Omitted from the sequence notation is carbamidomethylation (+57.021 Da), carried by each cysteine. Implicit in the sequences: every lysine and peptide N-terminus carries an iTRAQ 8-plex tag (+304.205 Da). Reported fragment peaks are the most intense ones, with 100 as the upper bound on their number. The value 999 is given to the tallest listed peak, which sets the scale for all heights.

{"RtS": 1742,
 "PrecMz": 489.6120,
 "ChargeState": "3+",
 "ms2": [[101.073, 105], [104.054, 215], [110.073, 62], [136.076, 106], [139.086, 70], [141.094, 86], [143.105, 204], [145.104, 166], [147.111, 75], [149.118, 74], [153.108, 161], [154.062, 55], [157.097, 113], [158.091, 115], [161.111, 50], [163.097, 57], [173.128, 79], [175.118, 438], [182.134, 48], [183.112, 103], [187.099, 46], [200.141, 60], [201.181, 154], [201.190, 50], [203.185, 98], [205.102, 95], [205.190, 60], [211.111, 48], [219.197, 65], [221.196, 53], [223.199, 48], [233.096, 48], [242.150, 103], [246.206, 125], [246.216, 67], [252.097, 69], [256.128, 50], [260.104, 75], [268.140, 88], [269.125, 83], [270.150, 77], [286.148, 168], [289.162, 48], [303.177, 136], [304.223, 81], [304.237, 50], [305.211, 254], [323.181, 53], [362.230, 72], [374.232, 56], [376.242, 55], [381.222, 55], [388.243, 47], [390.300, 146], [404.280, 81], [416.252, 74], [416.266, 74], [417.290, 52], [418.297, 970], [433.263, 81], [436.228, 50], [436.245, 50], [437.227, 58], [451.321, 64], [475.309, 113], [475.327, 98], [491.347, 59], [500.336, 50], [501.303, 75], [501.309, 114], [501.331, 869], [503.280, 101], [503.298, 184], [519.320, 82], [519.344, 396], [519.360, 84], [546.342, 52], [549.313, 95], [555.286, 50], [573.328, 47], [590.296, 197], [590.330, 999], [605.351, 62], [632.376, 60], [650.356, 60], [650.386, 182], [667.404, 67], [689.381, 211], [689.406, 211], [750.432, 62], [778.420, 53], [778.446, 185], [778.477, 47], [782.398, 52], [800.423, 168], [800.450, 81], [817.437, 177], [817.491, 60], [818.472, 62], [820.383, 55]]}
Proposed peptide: LTMQVSSLQR 0.99
Molecular formula: C55[13C]7H111N18[15N]O19S | Calculated mass: 1465.8230 Da | Precursor error: -6.0 ppm | Intensity explained: 52% | Organism: Felis catus | Measured neutral mass: 1465.814 Da
Fragment annotation: 175.118 = y1, 303.177 = y2, 416.266 = y3, 503.298 = y4, 590.330 = y5, 689.406 = y6, 817.437 = y7, 418.297 = b1, 519.344 = b2, 650.386 = b3, 778.446 = b4, 158.091 = y1-17, 286.148 = y2-17, 800.423 = y7-17, 501.331 = b2-18, 632.376 = b3-18, 390.300 = a1, 491.347 = a2, 205.102 = internal TM-28, 233.096 = internal TM, 242.150 = internal LQ, 260.104 = internal MQ, 104.054 = immonium M, 305.211 = tag ion

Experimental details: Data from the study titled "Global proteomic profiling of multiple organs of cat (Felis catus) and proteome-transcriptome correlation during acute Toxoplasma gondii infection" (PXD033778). The sample material stems from Felis catus. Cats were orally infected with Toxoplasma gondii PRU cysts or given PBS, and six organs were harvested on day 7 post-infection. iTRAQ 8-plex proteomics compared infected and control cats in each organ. Digestion enzyme: trypsin. The spectra were recorded on TripleTOF 5600.